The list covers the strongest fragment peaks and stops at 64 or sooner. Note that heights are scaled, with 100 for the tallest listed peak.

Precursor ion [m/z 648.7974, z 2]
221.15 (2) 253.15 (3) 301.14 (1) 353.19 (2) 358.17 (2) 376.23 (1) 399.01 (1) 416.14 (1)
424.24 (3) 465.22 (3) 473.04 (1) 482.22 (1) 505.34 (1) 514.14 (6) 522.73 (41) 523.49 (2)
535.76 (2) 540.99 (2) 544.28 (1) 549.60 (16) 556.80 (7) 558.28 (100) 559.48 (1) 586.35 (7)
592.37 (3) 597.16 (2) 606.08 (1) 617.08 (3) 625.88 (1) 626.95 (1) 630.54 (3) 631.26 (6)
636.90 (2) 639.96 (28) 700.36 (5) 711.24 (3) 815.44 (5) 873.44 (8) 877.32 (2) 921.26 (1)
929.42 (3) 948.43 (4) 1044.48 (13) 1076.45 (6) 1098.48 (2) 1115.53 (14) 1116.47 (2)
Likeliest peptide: [+229.1629]-QDLNDNDAY
Chance of being right: 0.99
Mods: a TMT 6/10/11-plex tag on the N-terminus | Mass error: -2.3 ppm | Observed mass: 1295.580 Da | Residues the ladder does not order: Q1-L3
Annotated peaks:
y2 253.15
y4-NH3 465.22
a3 558.28
b3 586.35
p-H2O++ 639.96
b4 700.36
y6 711.24
b5 815.44
b6 929.42
b7 1044.48
b8-NH3 1098.48
b8 1115.53
b8 M+1 1116.47

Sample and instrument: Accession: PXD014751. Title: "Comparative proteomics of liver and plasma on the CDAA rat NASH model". This one is from Rattus norvegicus. Cleaved with trypsin. The fragmentation method was CID, and the measurements were made on Orbitrap Fusion Lumos. Fragment m/z values are accurate only to about 0.5.